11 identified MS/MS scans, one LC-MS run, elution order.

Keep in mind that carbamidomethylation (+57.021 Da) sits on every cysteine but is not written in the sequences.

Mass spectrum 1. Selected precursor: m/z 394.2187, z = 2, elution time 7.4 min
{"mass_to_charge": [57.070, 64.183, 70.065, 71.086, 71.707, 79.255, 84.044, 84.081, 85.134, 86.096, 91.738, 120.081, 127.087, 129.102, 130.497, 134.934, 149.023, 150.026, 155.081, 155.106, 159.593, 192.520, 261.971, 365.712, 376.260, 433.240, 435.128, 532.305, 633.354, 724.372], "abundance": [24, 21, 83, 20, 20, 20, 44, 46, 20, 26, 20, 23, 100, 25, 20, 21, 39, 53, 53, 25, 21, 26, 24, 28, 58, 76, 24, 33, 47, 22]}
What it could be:
#1 GPTVANTK [almost certain]
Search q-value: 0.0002 | Precursor neutral mass: 786.423 Da
Assignments:
imm(P)	70.065
imm(K-NH3)	84.081
a2	127.087
y1-H2O	129.102
b2	155.081
y7++	365.712
y4	433.240
y5	532.305
y6	633.354

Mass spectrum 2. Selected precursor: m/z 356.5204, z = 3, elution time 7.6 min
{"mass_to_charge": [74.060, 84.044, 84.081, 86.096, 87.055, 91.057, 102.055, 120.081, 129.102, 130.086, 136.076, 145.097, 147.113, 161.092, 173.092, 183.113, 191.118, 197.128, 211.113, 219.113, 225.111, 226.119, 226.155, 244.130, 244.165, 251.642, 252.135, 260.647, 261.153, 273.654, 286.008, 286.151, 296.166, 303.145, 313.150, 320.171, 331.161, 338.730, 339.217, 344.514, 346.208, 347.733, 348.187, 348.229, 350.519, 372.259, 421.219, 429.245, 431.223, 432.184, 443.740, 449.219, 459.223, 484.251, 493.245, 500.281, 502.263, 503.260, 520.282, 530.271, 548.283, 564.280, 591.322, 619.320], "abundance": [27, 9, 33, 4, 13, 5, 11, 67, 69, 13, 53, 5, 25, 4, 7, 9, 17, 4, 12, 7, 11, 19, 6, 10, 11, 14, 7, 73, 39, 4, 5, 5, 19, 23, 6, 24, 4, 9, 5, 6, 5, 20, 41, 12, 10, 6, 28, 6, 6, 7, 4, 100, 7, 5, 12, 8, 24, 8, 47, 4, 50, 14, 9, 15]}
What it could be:
#1 YREVATSNK [almost certain]
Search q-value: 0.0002 | Precursor neutral mass: 1066.539 Da
Assignments:
y1++	74.060
imm(E-H2O)	84.044
imm(K-NH3)	84.081
imm(N)	87.055
imm(E)	102.055
y1-H2O	129.102
y1-NH3	130.086
imm(Y)	136.076
internal AT-CO	145.097
y1	147.113
internal AT	173.092
b3++	225.111
y2-NH3	244.130
y2	261.153
internal RE	286.151
b2-NH3	303.145
b2	320.171
y3-NH3	331.161
y3	348.187
parent-H2O+++	350.519
a3	421.219
y4-H2O	431.223
b3-NH3	432.184
y8-H2O++	443.740
b3	449.219
y5-H2O	502.263
b4-H2O	530.271
b4	548.283
a5	591.322
b5	619.320

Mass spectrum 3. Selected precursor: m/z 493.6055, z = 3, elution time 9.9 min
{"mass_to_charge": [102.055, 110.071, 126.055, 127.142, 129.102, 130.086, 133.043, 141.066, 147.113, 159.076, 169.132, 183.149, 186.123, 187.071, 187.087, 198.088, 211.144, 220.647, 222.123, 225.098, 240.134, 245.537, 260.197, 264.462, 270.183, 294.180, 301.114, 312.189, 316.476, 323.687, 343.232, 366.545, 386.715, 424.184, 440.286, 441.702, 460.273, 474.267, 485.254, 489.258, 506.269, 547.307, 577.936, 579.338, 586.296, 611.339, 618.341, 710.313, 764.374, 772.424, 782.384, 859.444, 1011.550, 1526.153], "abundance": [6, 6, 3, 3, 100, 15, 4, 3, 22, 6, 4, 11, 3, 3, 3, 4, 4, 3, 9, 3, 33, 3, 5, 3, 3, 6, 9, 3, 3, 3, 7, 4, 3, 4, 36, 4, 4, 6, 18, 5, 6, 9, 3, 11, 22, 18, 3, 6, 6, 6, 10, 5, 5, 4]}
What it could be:
#1 EKPISHM(ox)TVPPVK [almost certain]
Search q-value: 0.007 | Precursor neutral mass: 1477.795 Da
Assignments:
a1	102.055
imm(H)	110.071
y1-H2O	129.102
y1-NH3	130.086
y1	147.113
y4++	220.647
b2-H2O	240.134
y5++	270.183
internal VPP	294.180
y6-NH3++	312.189
y3	343.232
y4	440.286
y9-CH4SO++	474.267
y9++	506.269
y11-CH4SO++	579.338
y11++	611.339

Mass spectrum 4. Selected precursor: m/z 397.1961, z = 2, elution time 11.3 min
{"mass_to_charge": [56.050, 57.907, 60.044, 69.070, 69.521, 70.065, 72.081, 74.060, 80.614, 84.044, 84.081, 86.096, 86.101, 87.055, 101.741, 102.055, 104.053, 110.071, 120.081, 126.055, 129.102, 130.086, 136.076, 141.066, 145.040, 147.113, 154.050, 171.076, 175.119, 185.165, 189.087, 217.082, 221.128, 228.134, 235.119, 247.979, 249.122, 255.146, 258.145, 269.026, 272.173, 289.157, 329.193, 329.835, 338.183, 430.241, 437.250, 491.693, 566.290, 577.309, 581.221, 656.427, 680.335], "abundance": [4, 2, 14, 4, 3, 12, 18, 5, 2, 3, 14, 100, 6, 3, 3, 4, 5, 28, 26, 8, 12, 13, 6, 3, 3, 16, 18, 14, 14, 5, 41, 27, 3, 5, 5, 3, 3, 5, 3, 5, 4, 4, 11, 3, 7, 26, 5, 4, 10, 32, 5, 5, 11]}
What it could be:
#1 SEFTGPR [almost certain]
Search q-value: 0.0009 | Precursor neutral mass: 792.378 Da
Assignments:
a1	60.044
imm(P)	70.065
imm(T)	74.060
imm(E-H2O)	84.044
imm(E)	102.055
imm(F)	120.081
y1	175.119
a2	189.087
b2	217.082
y2-NH3	255.146
y2	272.173
y5++	289.157
y3	329.193
y4	430.241
y5	577.309

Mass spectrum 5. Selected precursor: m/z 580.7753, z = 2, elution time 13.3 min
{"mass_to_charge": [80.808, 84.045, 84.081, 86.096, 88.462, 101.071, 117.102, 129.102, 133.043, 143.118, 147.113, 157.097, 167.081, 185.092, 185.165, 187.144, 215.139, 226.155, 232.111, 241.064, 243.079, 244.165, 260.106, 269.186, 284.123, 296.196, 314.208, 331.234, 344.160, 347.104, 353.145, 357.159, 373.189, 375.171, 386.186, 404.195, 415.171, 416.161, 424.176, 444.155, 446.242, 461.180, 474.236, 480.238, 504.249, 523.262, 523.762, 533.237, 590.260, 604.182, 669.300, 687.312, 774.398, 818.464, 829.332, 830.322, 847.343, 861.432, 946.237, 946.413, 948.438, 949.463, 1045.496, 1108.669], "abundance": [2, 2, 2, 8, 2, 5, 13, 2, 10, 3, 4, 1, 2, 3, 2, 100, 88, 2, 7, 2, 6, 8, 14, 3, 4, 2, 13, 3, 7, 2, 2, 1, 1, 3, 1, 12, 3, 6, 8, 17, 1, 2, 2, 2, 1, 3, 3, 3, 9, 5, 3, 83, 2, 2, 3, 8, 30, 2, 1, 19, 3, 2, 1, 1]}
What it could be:
#1 TLVCPGECPK [almost certain]
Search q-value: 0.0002 | Precursor neutral mass: 1159.536 Da
Assignments:
imm(E-H2O)	84.045
imm(K-NH3)	84.081
imm(L/I)	86.096
y1-H2O	129.102
imm(C(cam))	133.043
y1	147.113
a2	187.144
b2	215.139
y2-H2O	226.155
internal VC-CO	232.111
y2	244.165
internal VC	260.106
internal PGE	284.123
b3-H2O	296.196
b3	314.208
y6++	344.160
internal GEC	347.104
internal VCP	357.159
internal LVC	373.189
y3-H2O	386.186
y3	404.195
y7-H2O++	415.171
y7++	424.176
internal CPGE	444.155
a4	446.242
b4	474.236
y4	533.237
y5	590.260
y6-H2O	669.300
y6	687.312
y7-H2O	829.332
y7-NH3	830.322
y7	847.343
y8	946.413

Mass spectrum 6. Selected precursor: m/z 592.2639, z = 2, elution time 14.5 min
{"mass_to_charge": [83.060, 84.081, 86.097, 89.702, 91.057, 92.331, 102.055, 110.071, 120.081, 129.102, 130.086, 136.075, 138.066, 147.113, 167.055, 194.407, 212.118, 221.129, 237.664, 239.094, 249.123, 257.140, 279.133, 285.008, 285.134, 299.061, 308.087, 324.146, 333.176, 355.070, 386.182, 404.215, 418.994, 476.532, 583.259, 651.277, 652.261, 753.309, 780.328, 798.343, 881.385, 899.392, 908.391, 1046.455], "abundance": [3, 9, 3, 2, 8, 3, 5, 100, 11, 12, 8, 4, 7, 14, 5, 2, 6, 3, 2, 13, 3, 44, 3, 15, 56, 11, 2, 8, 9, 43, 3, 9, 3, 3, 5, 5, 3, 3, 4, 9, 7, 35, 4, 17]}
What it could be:
#1 HFTFSCAGEK [almost certain]
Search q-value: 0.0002 | Precursor neutral mass: 1182.513 Da
Assignments:
imm(K-NH3)	84.081
imm(E)	102.055
imm(H)	110.071
imm(F)	120.081
y1-H2O	129.102
y1-NH3	130.086
y1	147.113
internal FT-CO	221.129
internal FT	249.123
a2	257.140
b2	285.134
y3	333.176
b3	386.182
y4	404.215
parent-H2O++	583.259
y6	651.277
y7	798.343
y8-H2O	881.385
y8	899.392
y9	1046.455

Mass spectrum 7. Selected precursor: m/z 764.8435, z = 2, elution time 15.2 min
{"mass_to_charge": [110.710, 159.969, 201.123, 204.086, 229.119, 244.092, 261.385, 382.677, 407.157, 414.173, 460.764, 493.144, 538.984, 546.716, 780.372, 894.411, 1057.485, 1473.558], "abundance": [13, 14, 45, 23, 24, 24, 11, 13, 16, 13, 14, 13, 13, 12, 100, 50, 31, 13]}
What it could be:
#1 DLNEYNPSSSSTSK [highly likely]
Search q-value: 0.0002 | Precursor neutral mass: 1527.672 Da
Assignments:
a2	201.123
b2	229.119
internal NE	244.092
internal NEY	407.157
y8	780.372
y9	894.411
y10	1057.485

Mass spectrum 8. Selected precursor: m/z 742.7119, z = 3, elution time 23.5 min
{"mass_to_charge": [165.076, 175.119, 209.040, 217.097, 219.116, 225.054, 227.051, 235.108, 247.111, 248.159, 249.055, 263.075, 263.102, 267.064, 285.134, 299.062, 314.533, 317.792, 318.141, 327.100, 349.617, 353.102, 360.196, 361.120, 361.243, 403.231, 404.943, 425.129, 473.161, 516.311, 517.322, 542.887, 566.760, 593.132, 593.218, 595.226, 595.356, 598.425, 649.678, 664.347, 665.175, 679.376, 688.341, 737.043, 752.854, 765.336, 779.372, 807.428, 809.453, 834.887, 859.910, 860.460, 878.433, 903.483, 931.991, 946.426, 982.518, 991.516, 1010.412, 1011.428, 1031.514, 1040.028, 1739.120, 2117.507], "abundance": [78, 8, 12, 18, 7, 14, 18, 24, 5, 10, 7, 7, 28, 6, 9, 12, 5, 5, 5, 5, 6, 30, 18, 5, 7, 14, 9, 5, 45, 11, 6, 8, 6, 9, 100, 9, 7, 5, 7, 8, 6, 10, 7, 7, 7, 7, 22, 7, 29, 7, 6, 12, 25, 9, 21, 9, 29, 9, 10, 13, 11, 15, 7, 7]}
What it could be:
#1 FDTGSSFTHLREPAYGVLTK [highly likely]
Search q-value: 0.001 | Precursor neutral mass: 2225.114 Da
Assignments:
a2	235.108
y2	248.159
b2	263.102
y3	361.243
b6	595.226
parent-NH3+++	737.043
y14-H2O++	807.428
y16++	903.483
y17++	931.991
y18++	982.518
b19-H2O++	1031.514
y19++	1040.028

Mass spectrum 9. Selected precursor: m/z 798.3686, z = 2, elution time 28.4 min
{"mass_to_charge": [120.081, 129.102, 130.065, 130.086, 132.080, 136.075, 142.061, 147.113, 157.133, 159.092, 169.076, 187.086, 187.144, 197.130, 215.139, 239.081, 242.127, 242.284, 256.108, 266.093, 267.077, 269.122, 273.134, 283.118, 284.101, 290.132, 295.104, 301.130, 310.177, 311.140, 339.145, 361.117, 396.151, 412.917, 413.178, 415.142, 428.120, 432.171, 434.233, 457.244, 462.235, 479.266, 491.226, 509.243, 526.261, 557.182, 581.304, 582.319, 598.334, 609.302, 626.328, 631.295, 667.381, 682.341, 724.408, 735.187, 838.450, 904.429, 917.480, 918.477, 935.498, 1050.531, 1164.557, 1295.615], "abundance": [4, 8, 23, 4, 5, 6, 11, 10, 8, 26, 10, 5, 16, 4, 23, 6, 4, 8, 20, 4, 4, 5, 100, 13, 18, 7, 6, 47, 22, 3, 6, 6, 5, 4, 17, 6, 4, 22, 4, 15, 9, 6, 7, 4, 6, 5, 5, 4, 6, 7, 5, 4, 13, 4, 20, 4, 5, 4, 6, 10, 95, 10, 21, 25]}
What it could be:
#1 NWMNDPNGPLFYK [almost certain]
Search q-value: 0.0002 | Precursor neutral mass: 1594.723 Da
Assignments:
imm(F)	120.081
y1-H2O	129.102
y1-NH3	130.086
imm(Y)	136.075
y1	147.113
imm(W)	159.092
a2	273.134
b2-H2O	283.118
b2-NH3	284.101
b2	301.130
y2	310.177
internal FY	311.140
internal MND	361.117
b3-NH3	415.142
b3	432.171
y3	457.244
internal PNGPLF	626.328
y5	667.381
y6	724.408
y7	838.450
y8-NH3	918.477
y8	935.498
y9	1050.531
y10	1164.557
y11	1295.615

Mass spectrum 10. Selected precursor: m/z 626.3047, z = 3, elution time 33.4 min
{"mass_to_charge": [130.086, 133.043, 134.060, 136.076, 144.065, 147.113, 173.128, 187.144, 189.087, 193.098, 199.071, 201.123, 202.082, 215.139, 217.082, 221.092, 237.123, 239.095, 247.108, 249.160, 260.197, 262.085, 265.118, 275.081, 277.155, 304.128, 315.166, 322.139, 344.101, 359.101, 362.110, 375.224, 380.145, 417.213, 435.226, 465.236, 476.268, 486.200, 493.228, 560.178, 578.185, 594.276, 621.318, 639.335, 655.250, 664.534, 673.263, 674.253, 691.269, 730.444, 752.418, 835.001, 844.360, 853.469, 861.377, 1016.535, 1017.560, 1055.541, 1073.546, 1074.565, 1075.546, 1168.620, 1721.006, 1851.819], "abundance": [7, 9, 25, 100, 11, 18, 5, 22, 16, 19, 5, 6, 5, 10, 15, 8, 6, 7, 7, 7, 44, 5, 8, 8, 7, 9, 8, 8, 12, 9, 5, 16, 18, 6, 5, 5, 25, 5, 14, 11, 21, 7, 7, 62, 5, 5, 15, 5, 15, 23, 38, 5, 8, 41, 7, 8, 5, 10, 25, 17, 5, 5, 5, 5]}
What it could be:
#1 DTCNSLLGYTLYTDLK [almost certain]
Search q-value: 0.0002 | Precursor neutral mass: 1875.892 Da
Assignments:
y1-NH3	130.086
imm(C(cam))	133.043
imm(Y)	136.076
y1	147.113
internal SL-CO	173.128
internal TL-CO	187.144
a2	189.087
internal GY-CO	193.098
b2-H2O	199.071
internal SL	201.123
internal NS	202.082
internal TL	215.139
b2	217.082
internal GY	221.092
internal YT-CO	237.123
internal YT-H2O	247.108
internal LY-CO	249.160
y2	260.197
internal TC	262.085
internal YT	265.118
internal CN	275.081
internal LY	277.155
internal GYT-H2O	304.128
internal NSL	315.166
internal GYT	322.139
internal CNS-H2O	344.101
b3-H2O	359.101
internal CNS	362.110
y3	375.224
internal YTD	380.145
internal LGYT	435.226
y4	476.268
internal LYTD	493.228
b5-H2O	560.178
b5	578.185
y5-H2O	621.318
y5	639.335
b6-H2O	673.263
b6	691.269
y6	752.418
y7	853.469
b8	861.377
y8	1016.535
y9-H2O	1055.541
y9	1073.546
y10-H2O	1168.620

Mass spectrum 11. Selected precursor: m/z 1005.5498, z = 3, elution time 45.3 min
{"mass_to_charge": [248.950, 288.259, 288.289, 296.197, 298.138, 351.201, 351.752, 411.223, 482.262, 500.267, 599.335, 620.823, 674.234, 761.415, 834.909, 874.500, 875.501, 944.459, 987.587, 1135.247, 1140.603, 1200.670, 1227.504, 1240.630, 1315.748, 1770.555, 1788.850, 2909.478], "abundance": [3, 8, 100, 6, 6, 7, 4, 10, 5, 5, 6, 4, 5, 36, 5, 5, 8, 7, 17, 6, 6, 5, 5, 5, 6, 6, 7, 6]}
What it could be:
#1 LADTVVDETPVVIFTVDNVLLPAELFGK [highly likely]
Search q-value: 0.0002 | Precursor neutral mass: 3013.628 Da
Assignments:
internal PVV	296.197
internal PAE	298.138
y3	351.201
internal LPAE	411.223
b5-H2O	482.262
b5	500.267
b6	599.335
y7	761.415
y8	874.500
b9	944.459
y9	987.587

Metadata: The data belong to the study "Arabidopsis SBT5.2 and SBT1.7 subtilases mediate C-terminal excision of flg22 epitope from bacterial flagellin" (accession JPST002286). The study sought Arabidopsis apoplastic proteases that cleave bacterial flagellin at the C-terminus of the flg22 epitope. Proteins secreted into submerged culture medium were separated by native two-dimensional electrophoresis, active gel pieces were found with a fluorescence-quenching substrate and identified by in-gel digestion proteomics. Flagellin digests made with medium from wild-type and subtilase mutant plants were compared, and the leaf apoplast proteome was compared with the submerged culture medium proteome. Conditions of this sample: organism: Arabidopsis thaliana; strain: Columbia; material: native 2D gel piece of submerged culture medium; genotype: wild type; medium: B5 liquid medium with 1% sucrose; extract: in-gel Lys-C/trypsin digest. The protein sample was treated with trypsin for digestion. These are HCD spectra acquired on Q Exactive.